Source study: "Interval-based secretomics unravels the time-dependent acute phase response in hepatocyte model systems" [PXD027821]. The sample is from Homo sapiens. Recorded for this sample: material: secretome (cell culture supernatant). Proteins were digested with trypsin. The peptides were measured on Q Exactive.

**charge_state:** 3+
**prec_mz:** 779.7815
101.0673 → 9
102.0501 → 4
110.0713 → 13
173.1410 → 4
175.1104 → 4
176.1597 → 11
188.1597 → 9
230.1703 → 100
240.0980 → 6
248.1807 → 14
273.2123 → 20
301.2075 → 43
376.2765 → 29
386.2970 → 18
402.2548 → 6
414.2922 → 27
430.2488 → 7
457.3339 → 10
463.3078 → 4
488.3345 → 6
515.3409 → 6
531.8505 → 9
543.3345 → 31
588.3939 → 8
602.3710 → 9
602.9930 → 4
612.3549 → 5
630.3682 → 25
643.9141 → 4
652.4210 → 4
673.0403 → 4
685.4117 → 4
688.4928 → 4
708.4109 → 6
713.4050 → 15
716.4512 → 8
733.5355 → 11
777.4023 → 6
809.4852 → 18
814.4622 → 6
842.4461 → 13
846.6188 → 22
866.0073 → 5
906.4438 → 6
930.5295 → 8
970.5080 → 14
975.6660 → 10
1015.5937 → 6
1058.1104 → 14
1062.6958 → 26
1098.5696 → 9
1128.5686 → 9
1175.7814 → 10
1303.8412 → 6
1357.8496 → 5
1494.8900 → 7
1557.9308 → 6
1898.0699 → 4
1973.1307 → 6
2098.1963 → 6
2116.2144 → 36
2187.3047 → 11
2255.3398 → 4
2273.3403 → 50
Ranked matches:
#1 [+229.1629]-AIESM[+15.9949]EQQLSELK[+229.1629]K[+229.1629] (99%)
PTMs: a TMT 6/10/11-plex tag on the N-terminus, oxidation on M5, a TMT 6/10/11-plex tag on K13 and a TMT 6/10/11-plex tag on K14
Mass error: -0.1 ppm
Explained intensity: 62%
Precursor neutral mass: 2336.323 Da
Residues whose order the peaks leave open: none
Labelled peaks: 230.1703 [tag ion]; 273.2123 [a1]; 301.2075 [b1]; 376.2765 [y1]; 386.2970 [a2]; 414.2922 [b2]; 488.3345 [y4++]; 515.3409 [a3]; 531.8505 [y5++]; 543.3345 [b3]; 588.3939 [y6++]; 602.3710 [a4]; 612.3549 [b4-H2O]; 630.3682 [b4]; 643.9141 [y7-NH3++]; 652.4210 [y7++]; 713.4050 [b5-CH4SO]; 716.4512 [y8++]; 733.5355 [y2]; 777.4023 [b5]; 842.4461 [b6-CH4SO]; 846.6188 [y3]; 906.4438 [b6]; 970.5080 [b7-CH4SO]; 975.6660 [y4]; 1062.6958 [y5]; 1098.5696 [b8-CH4SO]; 1175.7814 [y6]; 1303.8412 [y7]; 1898.0699 [b13-CH4SO]; 1973.1307 [y13-CH4SO]